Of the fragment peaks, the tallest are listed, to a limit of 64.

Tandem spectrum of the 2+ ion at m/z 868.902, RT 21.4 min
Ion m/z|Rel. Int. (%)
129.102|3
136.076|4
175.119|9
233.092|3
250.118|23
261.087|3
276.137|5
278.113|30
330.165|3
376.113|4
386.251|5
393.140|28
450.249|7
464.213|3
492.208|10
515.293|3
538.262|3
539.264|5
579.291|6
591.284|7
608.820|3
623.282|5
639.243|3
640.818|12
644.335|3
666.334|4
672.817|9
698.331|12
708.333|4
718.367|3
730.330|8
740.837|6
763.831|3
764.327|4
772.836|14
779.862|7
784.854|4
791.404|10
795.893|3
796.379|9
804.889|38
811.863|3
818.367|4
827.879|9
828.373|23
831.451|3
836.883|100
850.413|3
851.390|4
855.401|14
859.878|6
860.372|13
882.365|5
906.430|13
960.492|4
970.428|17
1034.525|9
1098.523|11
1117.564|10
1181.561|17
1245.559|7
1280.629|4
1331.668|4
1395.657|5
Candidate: M[+15.9949]EENEKELAAC[+57.0215]QLR, 90%
Modifications: oxidation on M1 and carbamidomethylation on C11
Chemical formula: C69H117N21O27S2
Theoretical neutral mass: 1735.7869 Da
Intensity explained: 7%
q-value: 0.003
Organism: Homo sapiens
Measured neutral mass: 1735.789 Da
Order not shown by the fragments: M1-E3, N4-K6, A9-L13
Fragment annotation: y1 175.119; y6 718.367; y7 831.451; y8 960.492; y11 1331.668; y11^2+ 666.334; b13-H2O^2+ 772.836

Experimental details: Species of origin: Homo sapiens. Conditions of this sample: material: right atrium biopsy; clinical group: mitral valve regurgitation; fraction: 12. Enzymatic digestion was performed using trypsin. Instrument and fragmentation method: Q Exactive, HCD.